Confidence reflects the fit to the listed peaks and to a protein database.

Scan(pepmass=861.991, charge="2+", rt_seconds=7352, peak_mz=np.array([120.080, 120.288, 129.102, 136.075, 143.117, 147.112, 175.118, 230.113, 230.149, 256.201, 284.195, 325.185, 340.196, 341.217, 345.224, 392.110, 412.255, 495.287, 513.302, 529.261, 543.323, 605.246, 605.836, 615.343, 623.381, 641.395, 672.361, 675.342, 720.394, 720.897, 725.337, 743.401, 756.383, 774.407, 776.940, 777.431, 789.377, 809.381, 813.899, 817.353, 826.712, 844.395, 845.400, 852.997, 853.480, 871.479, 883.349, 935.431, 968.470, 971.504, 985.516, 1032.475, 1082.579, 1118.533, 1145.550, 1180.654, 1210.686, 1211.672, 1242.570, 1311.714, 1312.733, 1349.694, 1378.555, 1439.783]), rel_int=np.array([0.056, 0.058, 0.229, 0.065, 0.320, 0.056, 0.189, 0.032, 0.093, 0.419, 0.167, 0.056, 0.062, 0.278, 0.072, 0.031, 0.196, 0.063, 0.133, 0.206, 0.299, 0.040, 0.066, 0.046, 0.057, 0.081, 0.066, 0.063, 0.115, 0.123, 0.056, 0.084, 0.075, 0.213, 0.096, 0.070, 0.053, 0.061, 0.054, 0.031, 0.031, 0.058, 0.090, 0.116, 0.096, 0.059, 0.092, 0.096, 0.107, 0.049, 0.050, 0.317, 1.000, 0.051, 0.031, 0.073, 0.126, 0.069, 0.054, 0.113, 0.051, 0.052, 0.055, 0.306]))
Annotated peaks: y1 +R = 175.118, y5 = 543.323, y6 +E = 672.361, y7 +A = 743.401, y9 +LE = 985.516, y10 +P = 1082.579, y11 +K = 1210.686, y11 2+ = 605.836, y12 +T = 1311.714, y14 +GA = 1439.783, y14 2+ = 720.394, y15 2+ +I = 776.940, b2 +(+57.02)-LI = 284.195, b3 +G = 341.217, b4 +A = 412.255, b5 +T = 513.302, b6 +K = 641.395, b11 = 1180.654, b5-H2O = 495.287, b6-H2O = 623.381, a1 = 143.117, a2 = 256.201, precursor-NH3 2+ = 853.480, int(GAT) = 230.113, int(TK) = 230.149, y14 2+ 13C = 720.897
Peptide: (+57.02)-LIGATKPLEAEPGTIR
Assignment confidence: 80%
Other contenders: none of these [20%]
Precursor neutral mass: 1721.967 Da

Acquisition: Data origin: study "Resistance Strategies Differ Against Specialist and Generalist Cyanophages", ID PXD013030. Sample details: organism: Synechococcus; treatment: cyanophage infection. Digestion protease: trypsin. Acquisition details: instrument Q Exactive, fragmentation HCD.